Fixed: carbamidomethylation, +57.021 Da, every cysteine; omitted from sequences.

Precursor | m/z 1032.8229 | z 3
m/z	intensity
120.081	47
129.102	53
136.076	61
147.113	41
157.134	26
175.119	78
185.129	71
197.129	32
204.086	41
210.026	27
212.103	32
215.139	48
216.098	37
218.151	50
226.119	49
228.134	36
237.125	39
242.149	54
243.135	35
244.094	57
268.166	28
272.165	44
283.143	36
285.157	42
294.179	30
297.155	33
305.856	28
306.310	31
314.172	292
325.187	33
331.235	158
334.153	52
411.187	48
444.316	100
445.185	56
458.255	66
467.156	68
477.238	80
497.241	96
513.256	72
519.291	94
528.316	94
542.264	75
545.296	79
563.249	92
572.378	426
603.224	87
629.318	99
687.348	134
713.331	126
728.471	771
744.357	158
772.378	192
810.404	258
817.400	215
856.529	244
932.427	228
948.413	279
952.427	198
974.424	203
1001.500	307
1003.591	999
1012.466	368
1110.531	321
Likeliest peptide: LAELYTEQSM(ox)M(ox)TYENEQFQGVGAILAK
Chance of being right: 90%
Other candidates: -
Modifications: oxidation on M10 and oxidation on M11 | Chemical formula: C135H210N32O47S2 | Theoretical neutral mass: 3095.4468 Da | Mass error: +0.0 ppm | Explained intensity: 43% | Backbone bonds with an ion: 10 of 26 | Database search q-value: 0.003 | Protein match: Nuclear transport factor 2 (BN1205_022200, B9PGA4) | Taxon: Toxoplasma gondii | Neutral mass: 3095.447 Da
Peak labels: 120.08 imm F, 129.10 y1-H2O, 136.08 imm Y, 147.11 y1, 157.13 a2, 185.13 b2, 218.15 y2, 228.13 internal VGA, 242.15 internal GAI, 285.16 internal QGV, 314.17 b3, 331.24 y3, 444.32 y4, 477.24 internal AELY, 572.38 y6, 728.47 y8, 856.53 y9, 1003.59 y10

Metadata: The study covers Homo sapiens and Toxoplasma gondii RH. Sample conditions: strain: RH AP2XII-1 mAID / AP2XI-2 mAID; material: infected human foreskin fibroblast cells; genotype: AP2XII-1 and AP2XI-2 conditional double knockdown (auxin-inducible degron); treatment: indole-3-acetic acid (AP2 depletion); time: 48 h; medium: DMEM with 10% fetal bovine serum. Proteins were proteolysed with trypsin. What were the spectra measured on? Q Exactive HF.